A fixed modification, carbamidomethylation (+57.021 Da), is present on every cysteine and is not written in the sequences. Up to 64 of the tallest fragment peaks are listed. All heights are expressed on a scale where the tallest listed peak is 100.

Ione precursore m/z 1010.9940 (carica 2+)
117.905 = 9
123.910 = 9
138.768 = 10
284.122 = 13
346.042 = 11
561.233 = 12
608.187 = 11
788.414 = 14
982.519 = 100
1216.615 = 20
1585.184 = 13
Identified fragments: 788.414 -> y7; 982.519 -> y9; 1216.615 -> y11; 284.122 -> int(PAD); 561.233 -> int(PADYN)
Candidate peptides:
* MPADYNIYAPPPVTETNK (60%)
Observed mass: 2019.973 Da

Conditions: Species: Physcomitrium patens. Proteins were digested with trypsin. Spectra were recorded on Q Exactive using HCD fragmentation.